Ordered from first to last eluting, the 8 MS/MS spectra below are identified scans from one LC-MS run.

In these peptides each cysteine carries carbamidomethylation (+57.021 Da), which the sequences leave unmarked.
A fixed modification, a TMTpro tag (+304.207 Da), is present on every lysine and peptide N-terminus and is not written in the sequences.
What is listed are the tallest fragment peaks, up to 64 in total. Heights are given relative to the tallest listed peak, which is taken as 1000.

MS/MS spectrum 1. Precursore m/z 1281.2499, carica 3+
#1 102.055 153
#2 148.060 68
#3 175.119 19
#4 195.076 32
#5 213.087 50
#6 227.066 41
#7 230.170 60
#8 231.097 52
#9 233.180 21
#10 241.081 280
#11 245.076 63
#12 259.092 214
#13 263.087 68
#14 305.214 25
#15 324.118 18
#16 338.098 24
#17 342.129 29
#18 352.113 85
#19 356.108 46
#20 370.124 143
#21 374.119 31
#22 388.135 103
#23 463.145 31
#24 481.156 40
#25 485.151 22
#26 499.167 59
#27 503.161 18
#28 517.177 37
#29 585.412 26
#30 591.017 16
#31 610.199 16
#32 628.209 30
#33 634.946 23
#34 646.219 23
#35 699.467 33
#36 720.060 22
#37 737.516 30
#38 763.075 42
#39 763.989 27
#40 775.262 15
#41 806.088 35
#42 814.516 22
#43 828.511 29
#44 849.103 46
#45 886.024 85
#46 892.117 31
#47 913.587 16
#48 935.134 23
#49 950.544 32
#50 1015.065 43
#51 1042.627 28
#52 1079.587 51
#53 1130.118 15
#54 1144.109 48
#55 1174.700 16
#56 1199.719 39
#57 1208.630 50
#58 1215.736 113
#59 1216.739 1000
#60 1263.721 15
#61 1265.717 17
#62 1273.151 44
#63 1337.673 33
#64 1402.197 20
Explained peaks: 102.055 = immonium E; 370.124 = internal-EEE-H2O; 388.135 = internal-EEE; 886.024 = b7 2+; 148.060 = y1; 263.087 = y2; 245.076 = y2-H2O; 1079.587 = b10 2+; 1208.630 = b12 2+; 1144.109 = b11 2+; 1273.151 = b13 2+; 1015.065 = b9 2+; 517.177 = internal-EEEE; 699.467 = b4 2+; 1337.673 = b14 2+; 950.544 = b8 2+; 374.119 = y3-H2O; 737.516 = b1; 828.511 = b6 2+; 763.989 = b5 2+; 585.412 = b2 2+; 305.214 = tag ion; 634.946 = b3 2+; 1402.197 = b15 2+; 503.161 = y4-H2O
Suggested sequence: KKVEEEDEEEEEEEEEEEEEEDE isolated at M+2
Confidence: high
Molecular formula: C139[13C]21H246N28[15N]6O73
Monoisotopic mass: 3838.7109 Da
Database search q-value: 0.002
Residues the ladder does not order: none

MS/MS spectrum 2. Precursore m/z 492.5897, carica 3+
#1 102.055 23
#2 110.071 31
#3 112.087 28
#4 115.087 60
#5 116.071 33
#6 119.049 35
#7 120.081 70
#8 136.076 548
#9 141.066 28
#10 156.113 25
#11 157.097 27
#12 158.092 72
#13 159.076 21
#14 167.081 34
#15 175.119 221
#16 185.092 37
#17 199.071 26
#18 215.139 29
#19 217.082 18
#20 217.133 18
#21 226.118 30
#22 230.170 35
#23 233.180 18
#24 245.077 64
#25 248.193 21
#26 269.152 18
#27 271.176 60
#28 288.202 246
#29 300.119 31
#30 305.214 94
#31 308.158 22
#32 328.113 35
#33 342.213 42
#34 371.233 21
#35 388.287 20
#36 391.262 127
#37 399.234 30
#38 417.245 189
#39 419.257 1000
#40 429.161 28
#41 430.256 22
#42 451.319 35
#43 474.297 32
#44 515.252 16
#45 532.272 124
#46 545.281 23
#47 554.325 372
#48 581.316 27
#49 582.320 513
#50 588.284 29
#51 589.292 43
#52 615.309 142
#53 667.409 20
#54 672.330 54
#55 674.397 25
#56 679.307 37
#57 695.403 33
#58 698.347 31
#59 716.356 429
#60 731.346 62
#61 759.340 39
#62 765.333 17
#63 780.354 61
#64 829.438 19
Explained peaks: 419.257 = b1; 136.076 = immonium Y; 582.320 = b2; 716.356 = y6-CH4SO; 554.325 = a2; 288.202 = y2; 175.119 = y1; 417.245 = y3; 615.309 = y5-CH4SO; 391.262 = a1; 532.272 = y4; 305.214 = tag ion; 158.092 = y1-NH3; 245.077 = internal-DE; 780.354 = y6; 271.176 = y2-NH3; 679.307 = y5; 695.403 = b3; 399.234 = y3-H2O; 215.139 = internal-IT; 112.087 = immonium R-NH3; 102.055 = immonium E; 667.409 = a3; 829.438 = y7-CH4SO; 217.082 = internal-DE-CO
Suggested sequence: NYITM[Oxidation]DELR isolated at M+1
Confidence: high
Molecular formula: C57[13C]7H104N14[15N]2O21S
Monoisotopic mass: 1473.7458 Da
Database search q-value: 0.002
Residues the ladder does not order: none

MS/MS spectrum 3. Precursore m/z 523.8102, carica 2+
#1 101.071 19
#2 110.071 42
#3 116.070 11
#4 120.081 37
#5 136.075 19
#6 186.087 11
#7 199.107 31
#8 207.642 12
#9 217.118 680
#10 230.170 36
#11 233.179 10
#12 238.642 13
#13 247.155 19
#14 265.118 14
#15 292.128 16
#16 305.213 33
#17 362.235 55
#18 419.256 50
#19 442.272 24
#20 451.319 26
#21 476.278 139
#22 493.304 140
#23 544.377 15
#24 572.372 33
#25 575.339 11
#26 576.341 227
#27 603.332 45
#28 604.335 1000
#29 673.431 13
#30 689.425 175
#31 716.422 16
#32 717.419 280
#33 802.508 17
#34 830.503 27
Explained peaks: 604.335 = b4; 217.118 = y2; 717.419 = b5; 576.341 = a4; 689.425 = a5; 476.278 = b3; 362.235 = b1; 419.256 = b2; 305.213 = tag ion; 199.107 = y2-H2O; 830.503 = b6; 101.071 = immonium Q; 802.508 = a6; 186.087 = internal-GQ
Suggested sequence: GGGQIIPT
Confidence: high
Molecular formula: C40[13C]7H80N10[15N]2O14
Monoisotopic mass: 1045.6092 Da
Error: -3.2 ppm
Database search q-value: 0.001
Residues the ladder does not order: P7-T8

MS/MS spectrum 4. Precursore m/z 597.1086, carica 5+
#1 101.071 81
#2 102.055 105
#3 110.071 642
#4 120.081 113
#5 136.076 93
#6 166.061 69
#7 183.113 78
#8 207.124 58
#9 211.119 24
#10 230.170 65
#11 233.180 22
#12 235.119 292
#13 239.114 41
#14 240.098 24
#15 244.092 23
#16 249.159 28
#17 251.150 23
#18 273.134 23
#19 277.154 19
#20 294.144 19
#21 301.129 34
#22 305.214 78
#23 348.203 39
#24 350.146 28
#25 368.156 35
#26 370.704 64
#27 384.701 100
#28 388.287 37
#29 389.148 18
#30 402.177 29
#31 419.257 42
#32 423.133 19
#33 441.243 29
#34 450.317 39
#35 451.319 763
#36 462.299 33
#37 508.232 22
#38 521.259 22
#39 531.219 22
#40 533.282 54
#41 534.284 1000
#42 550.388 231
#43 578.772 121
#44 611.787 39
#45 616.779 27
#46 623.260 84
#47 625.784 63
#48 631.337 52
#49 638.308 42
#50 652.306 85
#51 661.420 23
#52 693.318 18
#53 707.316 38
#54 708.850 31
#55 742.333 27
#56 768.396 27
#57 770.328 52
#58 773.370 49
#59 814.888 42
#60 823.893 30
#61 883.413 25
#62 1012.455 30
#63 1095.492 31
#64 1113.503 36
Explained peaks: 534.284 = b2; 451.319 = y1; 110.071 = immonium H; 235.119 = internal-PH; 550.388 = y2; 578.772 = b7 2+; 120.081 = immonium F; 102.055 = immonium E; 384.701 = b4 2+; 136.076 = immonium Y; 652.306 = b8 2+; 623.260 = internal-PHLCD; 101.071 = immonium Q; 305.214 = tag ion; 207.124 = internal-PH-CO; 631.337 = b3; 770.328 = internal-PHLCDF; 773.370 = b10 2+; 814.888 = b11-H2O 2+; 419.257 = b1; 239.114 = internal-TH; 348.203 = internal-PHL; 368.156 = internal-ETH; 301.129 = internal-HY; 708.850 = b9 2+; 823.893 = b11 2+; 402.177 = internal-THY; 441.243 = b5 2+; 249.159 = internal-YL-CO; 350.146 = internal-DPH; 768.396 = b4; 883.413 = b12-H2O 2+; 211.119 = internal-TH-CO; 661.420 = y3-NH3; 251.150 = internal-HL; 244.092 = internal-NE; 273.134 = internal-HY-CO; 531.219 = internal-ETHY; 508.232 = internal-PHLC; 521.259 = b6 2+; 423.133 = internal-CDF; 277.154 = internal-YL; 389.148 = internal-LCD
Suggested sequence: NDPHLCDFIETHYLNEQVK isolated at M+1
Confidence: high
Molecular formula: C120[13C]14H204N30[15N]4O40S
Monoisotopic mass: 2979.5046 Da
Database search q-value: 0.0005
Residues the ladder does not order: H12-Q17

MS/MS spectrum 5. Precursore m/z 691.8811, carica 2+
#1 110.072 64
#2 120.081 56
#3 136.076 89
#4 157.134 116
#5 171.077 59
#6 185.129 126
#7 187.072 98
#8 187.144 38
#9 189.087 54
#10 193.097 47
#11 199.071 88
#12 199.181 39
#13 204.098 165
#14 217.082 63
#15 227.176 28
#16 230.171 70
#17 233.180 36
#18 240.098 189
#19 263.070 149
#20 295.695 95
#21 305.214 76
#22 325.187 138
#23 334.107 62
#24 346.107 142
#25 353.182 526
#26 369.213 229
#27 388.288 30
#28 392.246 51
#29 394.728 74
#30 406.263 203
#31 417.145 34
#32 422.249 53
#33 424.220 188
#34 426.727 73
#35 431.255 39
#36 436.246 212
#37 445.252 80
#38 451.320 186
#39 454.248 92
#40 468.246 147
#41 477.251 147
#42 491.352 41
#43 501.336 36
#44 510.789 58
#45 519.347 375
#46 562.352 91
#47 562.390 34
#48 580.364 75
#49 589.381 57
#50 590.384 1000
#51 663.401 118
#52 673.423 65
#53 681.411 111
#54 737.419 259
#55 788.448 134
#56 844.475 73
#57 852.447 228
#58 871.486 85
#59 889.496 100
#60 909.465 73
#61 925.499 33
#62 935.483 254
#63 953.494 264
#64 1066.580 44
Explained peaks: 590.384 = b3; 519.347 = b2; 953.494 = b6; 737.419 = b4; 935.483 = b6-H2O; 852.447 = b5; 406.263 = b1; 204.098 = y2; 788.448 = b5-CH4SO; 889.496 = b6-CH4SO; 187.072 = y2-NH3; 305.214 = tag ion; 673.423 = b4-CH4SO; 334.107 = internal-AM[Oxidation]D; 1066.580 = b7; 491.352 = a2; 501.336 = b2-H2O; 562.390 = a3; 925.499 = a6
Suggested sequence: TLAM[Oxidation]DTILAN
Confidence: high
Molecular formula: C53[13C]7H104N12[15N]2O20S
Monoisotopic mass: 1381.7448 Da
Error: +2.1 ppm
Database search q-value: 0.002
Residues the ladder does not order: A9-N10

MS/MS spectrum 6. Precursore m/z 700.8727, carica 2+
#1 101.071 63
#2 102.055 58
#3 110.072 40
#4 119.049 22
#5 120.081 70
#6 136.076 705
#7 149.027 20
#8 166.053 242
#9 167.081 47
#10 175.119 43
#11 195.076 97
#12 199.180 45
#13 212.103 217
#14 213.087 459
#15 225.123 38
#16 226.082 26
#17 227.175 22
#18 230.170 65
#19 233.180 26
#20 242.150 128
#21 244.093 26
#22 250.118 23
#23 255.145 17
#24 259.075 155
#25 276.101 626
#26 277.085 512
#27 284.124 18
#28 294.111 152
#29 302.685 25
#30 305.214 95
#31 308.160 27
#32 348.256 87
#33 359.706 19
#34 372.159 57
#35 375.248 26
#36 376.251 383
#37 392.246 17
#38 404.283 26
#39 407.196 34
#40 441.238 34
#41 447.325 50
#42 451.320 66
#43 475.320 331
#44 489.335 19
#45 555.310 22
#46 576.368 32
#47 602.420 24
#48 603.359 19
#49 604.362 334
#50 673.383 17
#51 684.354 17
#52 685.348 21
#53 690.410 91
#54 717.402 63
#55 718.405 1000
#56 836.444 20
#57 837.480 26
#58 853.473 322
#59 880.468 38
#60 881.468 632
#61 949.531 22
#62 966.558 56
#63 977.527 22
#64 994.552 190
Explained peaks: 718.405 = b4; 136.076 = immonium Y; 881.468 = b5; 276.101 = y2-H2O; 277.085 = y2-NH3; 376.251 = b1; 604.362 = b3; 475.320 = b2; 853.473 = a5; 166.053 = y1; 994.552 = b6; 294.111 = y2; 242.150 = internal-IQ; 305.214 = tag ion; 690.410 = a4; 348.256 = a1; 101.071 = immonium Q; 102.055 = immonium E; 966.558 = a6; 447.325 = a2; 199.180 = internal-LI-CO; 407.196 = y3; 576.368 = a3; 244.093 = internal-EN; 226.082 = internal-EN-H2O; 977.527 = b6-NH3; 227.175 = internal-LI
Suggested sequence: AVENYLIQM[Oxidation]
Confidence: high
Molecular formula: C56[13C]7H102N12[15N]2O19S
Monoisotopic mass: 1399.7342 Da
Error: -2.4 ppm
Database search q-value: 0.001
Residues the ladder does not order: none

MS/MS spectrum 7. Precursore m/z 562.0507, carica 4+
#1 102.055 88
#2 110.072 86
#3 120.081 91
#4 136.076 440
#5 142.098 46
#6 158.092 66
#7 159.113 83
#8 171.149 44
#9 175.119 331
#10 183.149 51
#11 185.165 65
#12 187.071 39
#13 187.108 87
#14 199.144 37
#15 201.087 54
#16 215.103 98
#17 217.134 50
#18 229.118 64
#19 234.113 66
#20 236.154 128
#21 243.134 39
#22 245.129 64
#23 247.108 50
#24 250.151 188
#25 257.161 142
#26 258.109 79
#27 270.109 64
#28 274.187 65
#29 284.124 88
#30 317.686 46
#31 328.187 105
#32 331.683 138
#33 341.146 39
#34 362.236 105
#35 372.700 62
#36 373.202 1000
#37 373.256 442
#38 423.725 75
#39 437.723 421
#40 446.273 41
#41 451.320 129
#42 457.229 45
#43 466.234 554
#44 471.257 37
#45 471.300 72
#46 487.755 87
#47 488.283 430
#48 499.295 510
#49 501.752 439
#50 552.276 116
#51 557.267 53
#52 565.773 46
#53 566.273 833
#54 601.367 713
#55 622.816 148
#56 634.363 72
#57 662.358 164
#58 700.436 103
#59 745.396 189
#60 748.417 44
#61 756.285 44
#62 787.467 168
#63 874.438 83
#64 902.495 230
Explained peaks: 373.202 = b4 2+; 566.273 = b8 2+; 601.367 = y5; 466.234 = b6 2+; 499.295 = b2; 373.256 = y3; 136.076 = immonium Y; 501.752 = b7 2+; 488.283 = y4; 437.723 = b5 2+; 175.119 = y1; 902.495 = y8; 745.396 = b4; 250.151 = b2 2+; 787.467 = y7; 662.358 = b3; 622.816 = b9 2+; 257.161 = y2-NH3; 331.683 = b3 2+; 328.187 = internal-LVD; 362.236 = b1; 700.436 = y6; 215.103 = internal-VD; 102.055 = immonium E; 187.108 = internal-SV; 110.072 = immonium H; 159.113 = internal-SV-CO; 874.438 = b5; 258.109 = internal-EGA; 634.363 = a3; 471.300 = a2; 158.092 = y1-NH3; 274.187 = y2; 229.118 = internal-LD; 270.109 = internal-T[Dehydrated]EG; 201.087 = internal-AE; 557.267 = b8-H2O 2+; 247.108 = internal-YT[Dehydrated]; 457.229 = b6-H2O 2+; 171.149 = internal-VV-CO; 187.071 = internal-EG; 243.134 = internal-EL; 341.146 = internal-T[Dehydrated]EGA; 471.257 = y4-NH3; 199.144 = internal-VV
Suggested sequence: GHYT[Dehydrated]EGAELVDSVLDVVR
Confidence: fairly high
Molecular formula: C93[13C]7H158N24[15N]2O32
Monoisotopic mass: 2244.1711 Da
Error: +1.2 ppm
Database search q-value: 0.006
Residues the ladder does not order: none

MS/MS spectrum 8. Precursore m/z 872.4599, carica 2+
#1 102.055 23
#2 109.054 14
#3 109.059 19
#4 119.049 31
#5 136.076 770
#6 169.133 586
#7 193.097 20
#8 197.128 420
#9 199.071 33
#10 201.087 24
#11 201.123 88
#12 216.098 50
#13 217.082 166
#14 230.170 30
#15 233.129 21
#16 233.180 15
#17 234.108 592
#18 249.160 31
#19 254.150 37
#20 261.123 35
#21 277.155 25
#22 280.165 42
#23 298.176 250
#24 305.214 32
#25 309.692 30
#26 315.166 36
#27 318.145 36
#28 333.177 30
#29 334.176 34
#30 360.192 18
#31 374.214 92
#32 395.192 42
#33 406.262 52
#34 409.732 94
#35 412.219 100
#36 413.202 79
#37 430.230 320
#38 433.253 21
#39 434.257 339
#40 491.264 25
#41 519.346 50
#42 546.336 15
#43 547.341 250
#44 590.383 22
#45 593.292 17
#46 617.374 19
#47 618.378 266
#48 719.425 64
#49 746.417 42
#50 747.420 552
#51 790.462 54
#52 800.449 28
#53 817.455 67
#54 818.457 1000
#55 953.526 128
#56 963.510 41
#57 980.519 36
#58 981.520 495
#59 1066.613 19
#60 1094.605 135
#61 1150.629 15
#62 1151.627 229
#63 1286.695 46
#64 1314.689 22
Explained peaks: 818.457 = b5; 136.076 = immonium Y; 234.108 = y2; 169.133 = internal-PV-CO; 747.420 = b4; 981.520 = b6; 197.128 = internal-PV; 434.257 = b1; 430.230 = y4; 618.378 = b3; 298.176 = internal-PVT; 547.341 = b2; 1151.627 = b8; 217.082 = y2-NH3; 1094.605 = b7; 953.526 = a6; 412.219 = y4-H2O; 201.123 = internal-VT; 413.202 = y4-NH3; 719.425 = a4; 790.462 = a5; 406.262 = a1; 519.346 = a2; 216.098 = y2-H2O; 1286.695 = a9; 280.165 = internal-PVT-H2O; 963.510 = b6-H2O; 315.166 = y3-H2O; 318.145 = internal-GYP; 261.123 = internal-YP; 334.176 = internal-YLG; 305.214 = tag ion; 249.160 = internal-YL-CO; 333.177 = y3; 800.449 = b5-H2O; 277.155 = internal-YL; 201.087 = internal-AE; 102.055 = immonium E; 1314.689 = b9; 590.383 = a3; 233.129 = internal-YP-CO; 1066.613 = a7; 360.192 = internal-YPV; 593.292 = y5
Suggested sequence: EIAEAYLGYPVTN
Confidence: high
Molecular formula: C74[13C]7H123N15[15N]2O25
Monoisotopic mass: 1742.9052 Da
Error: +0.1 ppm
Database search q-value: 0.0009
Residues the ladder does not order: T12-N13

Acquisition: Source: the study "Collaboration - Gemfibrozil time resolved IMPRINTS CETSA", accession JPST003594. The origin of the sample is Homo sapiens. Conditions of this sample: strain: PC3; fraction: 7. Proteins were digested with trypsin. Fragmentation was carried out by HCD, with Q Exactive as the instrument.